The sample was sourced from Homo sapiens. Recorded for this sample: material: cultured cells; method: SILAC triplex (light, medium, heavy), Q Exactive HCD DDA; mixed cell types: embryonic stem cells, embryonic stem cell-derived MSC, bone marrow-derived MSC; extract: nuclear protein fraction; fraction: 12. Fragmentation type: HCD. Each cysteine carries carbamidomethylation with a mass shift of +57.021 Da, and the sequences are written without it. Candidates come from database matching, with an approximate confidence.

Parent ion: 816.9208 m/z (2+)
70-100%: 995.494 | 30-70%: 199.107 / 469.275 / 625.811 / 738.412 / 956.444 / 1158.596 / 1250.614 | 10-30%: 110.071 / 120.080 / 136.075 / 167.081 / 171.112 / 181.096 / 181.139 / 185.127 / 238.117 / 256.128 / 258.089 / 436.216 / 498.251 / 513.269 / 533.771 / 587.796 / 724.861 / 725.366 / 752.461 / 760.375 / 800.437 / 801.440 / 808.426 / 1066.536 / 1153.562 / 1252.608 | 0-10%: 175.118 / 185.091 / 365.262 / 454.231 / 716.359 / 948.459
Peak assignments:
- int PS-H2O, 167.081
- int PT-CO, 171.112
- int PT-H2O, 181.096
- int PS, 185.091
- b2, 185.127
- int PT, 199.107
- int PSA-H2O, 238.117
- int PSA, 256.128
- int PC, 258.089
- int PTPSA, 454.231
- y5, 469.275
- y10++, 498.251
- y11++, 533.771
- y13++, 625.811
- y15++, 724.861
- y15++ isotope, 725.366
- y8, 738.412
- y16++, 760.375
- y10, 995.494
- y11, 1066.536
- y12, 1153.562
- y13, 1250.614
Assignment: LAPTPSAPCPATPAGPK
Conf.: 99%
Other possibilities: n/a
Modified residues: only the fixed ones | Formula: C72H117N19O22S | Calculated mass: 1631.8341 Da | Cleavages seen: 8 of 16 | From protein: Dihydrolipoyllysine-residue acetyltransferase component of pyruvate dehydrogenase complex, mitochondrial (DLAT, P10515) | Organism: Homo sapiens